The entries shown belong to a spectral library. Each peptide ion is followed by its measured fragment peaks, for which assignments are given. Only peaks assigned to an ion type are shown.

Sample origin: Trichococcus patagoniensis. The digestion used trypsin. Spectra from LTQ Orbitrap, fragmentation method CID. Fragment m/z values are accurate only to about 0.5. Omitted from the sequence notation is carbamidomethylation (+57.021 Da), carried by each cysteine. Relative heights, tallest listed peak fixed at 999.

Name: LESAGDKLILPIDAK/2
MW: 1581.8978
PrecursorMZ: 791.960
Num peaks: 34
525.0 38 y5-H2O
543.1 725 y5
544.2 174 y5 iso1
555.1 37 b6-H2O
572.9 101 b6
627.3 38 y12^2
656.3 480 y6
657.2 263 y6 iso1
671.2 801 y13^2
700.9 58 b7
769.2 309 y7
770.3 129 y7 iso1
783.0 338 precursor-H2O^2
814.2 136 b8
815.3 44 b8 iso1
882.3 315 y8
883.1 132 y8 iso1
909.4 49 b9-H2O
927.3 470 b9
928.3 228 b9 iso1
1010.4 215 y9
1011.5 78 y9 iso1
1022.2 88 b10-H2O
1040.4 999 b10
1041.4 335 b10 iso1
1125.4 47 y10
1182.6 123 y11
1183.6 55 y11 iso1
1250.3 54 b12
1340.5 114 y13
1365.4 916 b13
1366.4 491 b13 iso1
1436.4 137 b14
1437.5 124 b14 iso1
Conf.: firm, 99%

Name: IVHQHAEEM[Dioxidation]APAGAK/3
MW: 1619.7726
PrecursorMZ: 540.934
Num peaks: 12
308.3 110 b5^2
350.2 75 b3
408.4 231 b7^2
470.3 730 y13^3
504.1 182 y10^2
554.4 62 b9^2
590.0 195 b10^2
677.4 129 y7
702.5 60 b13^2
704.9 999 y13^2
738.0 53 b14^2
754.4 55 y14^2
Conf.: good, 90%